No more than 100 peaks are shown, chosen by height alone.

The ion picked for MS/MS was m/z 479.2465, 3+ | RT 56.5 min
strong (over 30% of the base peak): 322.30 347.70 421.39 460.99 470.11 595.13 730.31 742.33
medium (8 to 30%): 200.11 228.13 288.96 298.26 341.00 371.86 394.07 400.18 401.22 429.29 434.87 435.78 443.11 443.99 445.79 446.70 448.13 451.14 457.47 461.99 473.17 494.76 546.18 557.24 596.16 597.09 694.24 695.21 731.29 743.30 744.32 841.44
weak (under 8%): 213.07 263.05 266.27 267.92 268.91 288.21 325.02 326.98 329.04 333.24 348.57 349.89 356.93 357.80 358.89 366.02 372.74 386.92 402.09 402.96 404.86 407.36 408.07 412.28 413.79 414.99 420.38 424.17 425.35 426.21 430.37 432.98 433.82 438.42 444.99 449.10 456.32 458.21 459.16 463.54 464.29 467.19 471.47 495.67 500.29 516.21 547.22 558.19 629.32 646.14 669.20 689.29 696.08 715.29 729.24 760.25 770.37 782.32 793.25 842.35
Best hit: (+26.02)-KYDIPVVM(+15.99)DSAR
Certainty: medium
Precursor neutral mass: 1434.718 Da
Interpreted peaks: y4 448.13, y5 595.13, y5(2+) 298.26, y6 694.24, y6(2+) 347.70, y7 793.25, y8(2+) 445.79, b4 546.18, b5(2+) 322.30, b6 742.33, b6(2+) 371.86, b7 841.44, b7(2+) 421.39, b8(2+) 494.76, prec-18(3+) 473.17, y4+i 449.10, b4+i 547.22, y5+i 596.16, y6+i 695.21, b6+i 743.30, b7+i 842.35

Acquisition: In terms of species, the sample is from Escherichia coli. Recorded for this sample: method: C18 nanoLC, Orbitrap Fusion Lumos, positive mode, DDA CID. Enzymatic digestion was performed using trypsin. Note that fragmentation was by CID. Fragment masses are of low resolution, good to about 0.5 m/z.